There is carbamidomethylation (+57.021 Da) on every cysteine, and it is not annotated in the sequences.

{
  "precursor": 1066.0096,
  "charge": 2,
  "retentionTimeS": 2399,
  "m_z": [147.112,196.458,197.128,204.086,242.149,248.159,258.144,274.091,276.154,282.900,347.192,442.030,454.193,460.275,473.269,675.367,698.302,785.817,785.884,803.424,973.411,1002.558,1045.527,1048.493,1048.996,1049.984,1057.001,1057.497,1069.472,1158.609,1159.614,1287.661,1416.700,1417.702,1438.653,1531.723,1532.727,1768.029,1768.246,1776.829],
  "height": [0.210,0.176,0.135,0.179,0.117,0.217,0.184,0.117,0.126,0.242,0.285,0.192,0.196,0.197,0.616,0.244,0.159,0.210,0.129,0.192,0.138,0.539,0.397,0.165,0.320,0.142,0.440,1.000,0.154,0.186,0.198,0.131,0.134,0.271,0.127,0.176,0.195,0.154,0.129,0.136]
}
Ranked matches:
- QLDDKDEEINQQSQLAEK (very strong)
Calculated mass: 2130.0077 Da | Mass error: -1.4 ppm | Backbone bonds with an ion: 12 of 17 | Protein: Kinesin-like protein (KIF5B, A0A671WMP3) | Protein positions: 429-446 | Order not shown by the fragments: Q1-L2, D3-K5, N10-Q11, S13-Q14
Matched peaks:
147.112 → y(1)
276.154 → y(2)
347.192 → y(3)
460.275 → y(4)
675.367 → y(6)
803.424 → y(7)
1045.527 → y(9)
1158.609 → y(10)
1287.661 → y(11)
1416.700 → y(12)
1531.723 → y(13)
242.149 → b(2)
973.411 → b(8)
258.144 → y(2)-H2O
454.193 → b(4)-H2O
698.302 → b(6)-NH3
1069.472 → b(9)-NH3
1438.653 → b(12)-H2O
1057.001 → precursor-H2O²⁺
1057.497 → precursor-NH3²⁺
1159.614 → y(10) iso1
1532.727 → y(13) iso1

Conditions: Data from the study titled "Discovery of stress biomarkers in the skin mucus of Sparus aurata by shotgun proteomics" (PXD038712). The sample material stems from Sparus aurata. Recorded for this sample: material: skin mucus; treatment: hypoxia. The enzyme used for digestion was trypsin. These spectra were measured on Q Exactive.